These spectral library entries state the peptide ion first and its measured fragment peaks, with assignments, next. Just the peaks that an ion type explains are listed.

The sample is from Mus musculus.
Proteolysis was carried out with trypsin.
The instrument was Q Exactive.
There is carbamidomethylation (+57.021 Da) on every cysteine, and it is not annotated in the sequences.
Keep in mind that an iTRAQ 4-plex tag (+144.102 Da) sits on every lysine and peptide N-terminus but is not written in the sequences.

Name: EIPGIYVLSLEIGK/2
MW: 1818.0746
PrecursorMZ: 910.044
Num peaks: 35
136.0760 18 immonium Y
145.1090 30 whole tag
155.0810 18 internal PG
171.1130 4 internal GI
183.1490 14 internal IP-CO
201.1230 8 internal LS
211.1440 9 internal IP
215.1390 5 internal LE-CO
235.1440 5 internal YV-CO
243.1330 7 internal LE
246.1560 36 a1
263.1390 8 internal YV
268.1650 30 internal IPG
274.1520 100 b1
291.2140 30 y1
348.2360 45 y2
359.2410 12 a2
387.2360 46 b2
431.2280 23 internal PGIY
443.2490 5 internal LSLE
461.3200 32 y3
530.2970 19 internal PGIYV
541.3100 24 b4
572.3510 7 y4-H2O
590.3630 19 y4
626.3990 9 a5
643.3820 6 internal PGIYVL
654.3940 10 b5
703.4480 12 y5
790.4800 25 y6
817.4580 9 b6
903.5630 22 y7
1002.6340 9 y8
1165.6970 8 y9
1432.8510 11 y12
Probability correct: 0.99